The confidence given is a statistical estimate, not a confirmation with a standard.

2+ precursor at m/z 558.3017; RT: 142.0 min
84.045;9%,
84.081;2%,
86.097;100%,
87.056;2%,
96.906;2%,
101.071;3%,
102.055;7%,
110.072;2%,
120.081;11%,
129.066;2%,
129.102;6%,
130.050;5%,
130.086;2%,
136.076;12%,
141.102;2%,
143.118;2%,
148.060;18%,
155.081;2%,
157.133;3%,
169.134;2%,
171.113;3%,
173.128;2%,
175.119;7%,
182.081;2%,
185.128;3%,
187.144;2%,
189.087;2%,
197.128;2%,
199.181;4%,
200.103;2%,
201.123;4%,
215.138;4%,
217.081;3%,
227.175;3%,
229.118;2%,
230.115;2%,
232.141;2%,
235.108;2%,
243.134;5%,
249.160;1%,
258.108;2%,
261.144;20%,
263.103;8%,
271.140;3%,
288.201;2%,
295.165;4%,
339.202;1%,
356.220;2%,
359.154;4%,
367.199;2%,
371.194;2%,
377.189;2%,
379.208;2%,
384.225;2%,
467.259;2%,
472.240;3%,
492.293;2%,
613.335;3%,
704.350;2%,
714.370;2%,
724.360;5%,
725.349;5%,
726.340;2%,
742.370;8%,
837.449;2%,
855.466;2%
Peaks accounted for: 84.045 -> imm(E-H2O) | 86.097 -> imm(L/I) | 101.071 -> a1+ | 102.055 -> imm(E) | 130.050 -> y1-H2O+ | 148.060 -> y1+ | 157.133 -> int AI-CO | 185.128 -> int AI | 187.144 -> int IT-CO | 197.128 -> int IT-H2O | 199.181 -> int IL-CO | 200.103 -> b2+ | 215.138 -> int IT | 227.175 -> int IL | 230.115 -> int TQ | 243.134 -> y2-H2O+ | 258.108 -> int QE | 261.144 -> y2+ | 271.140 -> b3+ | 356.220 -> y3-H2O+ | 359.154 -> int TQE | 367.199 -> b4-NH3+ | 371.194 -> int QEI | 384.225 -> b4+ | 467.259 -> b5-H2O+ | 472.240 -> int ITQE | 613.335 -> b6+ | 714.370 -> y6-H2O+ | 724.360 -> b7-H2O+ | 725.349 -> b7-NH3+ | 742.370 -> b7+ | 837.449 -> b8-H2O+ | 855.466 -> b8+
Leading candidate: QAAITQEILE
Confidence in the match: 80%
Not ruled out: QAAITQELLE (prob. 15%)
Mass alone cannot separate the I and L versions.
Precursor neutral mass: 1114.589 Da

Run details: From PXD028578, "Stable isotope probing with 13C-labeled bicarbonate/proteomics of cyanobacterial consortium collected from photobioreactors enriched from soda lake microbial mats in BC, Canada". The sample derives from Phormidium sp. OSCR. Recorded for this sample: material: cell pellet; treatment: 13C-bicarbonate (2% 13C); setting: stirred photobioreactor, 16:8 h light:dark. Digestion protease: trypsin. Recorded with HCD fragmentation (instrument: Q Exactive).